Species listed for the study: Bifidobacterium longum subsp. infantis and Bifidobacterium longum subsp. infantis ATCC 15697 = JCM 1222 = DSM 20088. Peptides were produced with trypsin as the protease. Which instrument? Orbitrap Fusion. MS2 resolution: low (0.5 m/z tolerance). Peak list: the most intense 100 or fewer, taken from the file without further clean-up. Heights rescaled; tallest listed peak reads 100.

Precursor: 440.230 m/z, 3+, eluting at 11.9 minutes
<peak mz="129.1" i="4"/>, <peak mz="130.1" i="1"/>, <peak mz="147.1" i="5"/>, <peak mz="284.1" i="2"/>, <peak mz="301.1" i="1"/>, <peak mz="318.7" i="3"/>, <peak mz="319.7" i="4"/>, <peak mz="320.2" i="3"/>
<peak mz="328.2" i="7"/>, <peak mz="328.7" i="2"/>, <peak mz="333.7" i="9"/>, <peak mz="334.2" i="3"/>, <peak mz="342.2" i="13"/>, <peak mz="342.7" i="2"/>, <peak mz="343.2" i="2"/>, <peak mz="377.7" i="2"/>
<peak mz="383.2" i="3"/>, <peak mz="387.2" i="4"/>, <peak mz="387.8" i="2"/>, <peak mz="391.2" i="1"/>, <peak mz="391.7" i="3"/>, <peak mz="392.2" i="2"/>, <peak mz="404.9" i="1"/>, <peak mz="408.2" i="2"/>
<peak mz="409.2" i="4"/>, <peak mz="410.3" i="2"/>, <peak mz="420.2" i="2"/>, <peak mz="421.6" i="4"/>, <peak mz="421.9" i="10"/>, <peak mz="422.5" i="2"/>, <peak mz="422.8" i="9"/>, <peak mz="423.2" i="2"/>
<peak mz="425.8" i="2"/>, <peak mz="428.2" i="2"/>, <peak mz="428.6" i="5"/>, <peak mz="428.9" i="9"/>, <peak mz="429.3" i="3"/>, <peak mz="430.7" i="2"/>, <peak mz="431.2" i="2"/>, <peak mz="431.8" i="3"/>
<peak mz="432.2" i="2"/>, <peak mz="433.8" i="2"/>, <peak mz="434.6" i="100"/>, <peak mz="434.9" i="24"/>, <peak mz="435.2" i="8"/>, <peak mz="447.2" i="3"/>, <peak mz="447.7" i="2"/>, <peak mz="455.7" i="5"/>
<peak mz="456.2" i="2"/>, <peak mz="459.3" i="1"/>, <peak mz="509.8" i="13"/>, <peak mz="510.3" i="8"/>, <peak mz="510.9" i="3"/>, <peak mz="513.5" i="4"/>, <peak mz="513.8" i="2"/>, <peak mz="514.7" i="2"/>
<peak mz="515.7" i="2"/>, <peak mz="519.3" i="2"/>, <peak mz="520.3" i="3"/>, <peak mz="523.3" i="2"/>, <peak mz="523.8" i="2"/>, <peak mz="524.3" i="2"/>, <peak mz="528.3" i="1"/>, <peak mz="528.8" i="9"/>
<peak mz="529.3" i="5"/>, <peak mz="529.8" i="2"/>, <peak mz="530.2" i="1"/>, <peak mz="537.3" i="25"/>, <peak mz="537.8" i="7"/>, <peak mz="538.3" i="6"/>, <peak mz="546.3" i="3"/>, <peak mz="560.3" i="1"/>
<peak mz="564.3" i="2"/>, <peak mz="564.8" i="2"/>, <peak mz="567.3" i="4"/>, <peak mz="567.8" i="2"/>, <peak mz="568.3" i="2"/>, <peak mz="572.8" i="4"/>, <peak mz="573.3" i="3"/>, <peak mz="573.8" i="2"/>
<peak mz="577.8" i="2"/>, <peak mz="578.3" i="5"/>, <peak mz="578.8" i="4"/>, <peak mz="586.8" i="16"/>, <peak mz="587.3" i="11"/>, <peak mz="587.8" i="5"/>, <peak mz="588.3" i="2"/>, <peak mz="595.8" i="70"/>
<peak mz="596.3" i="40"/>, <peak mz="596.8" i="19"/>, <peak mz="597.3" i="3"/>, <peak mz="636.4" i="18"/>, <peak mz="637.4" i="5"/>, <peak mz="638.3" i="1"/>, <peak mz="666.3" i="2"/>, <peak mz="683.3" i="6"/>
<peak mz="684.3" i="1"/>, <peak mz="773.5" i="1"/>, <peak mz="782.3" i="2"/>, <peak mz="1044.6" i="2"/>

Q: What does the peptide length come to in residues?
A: It has 12 residues.

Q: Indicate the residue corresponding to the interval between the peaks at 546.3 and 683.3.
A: Gap: 137.0 | Match: histidine (H) | Residue mass: 137.1

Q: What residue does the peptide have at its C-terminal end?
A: It is lysine (K).

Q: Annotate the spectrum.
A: 147.1 -> y1 +K | 409.2 -> y3 +YV | 537.3 -> y4 +Q | 636.4 -> y5 +V | 387.2 -> y6++ +H | 509.8 -> y9++ +TSG | 567.3 -> y10++ +D | 595.8 -> y11++ +G | 546.3 -> b6 | 683.3 -> b7 +H | 342.2 -> b7++ | 782.3 -> b8 +V | 455.7 -> b9++ +Q | 129.1 -> y1-H2O | 519.3 -> y4-H2O | 520.3 -> y4-NH3 | 586.8 -> b11++ or y11-H2O++ | 434.6 -> p-H2O+++ | 637.4 -> y5 isotope | 684.3 -> b7 isotope

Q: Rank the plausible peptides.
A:
1. KGDTSGHVQYVK 99%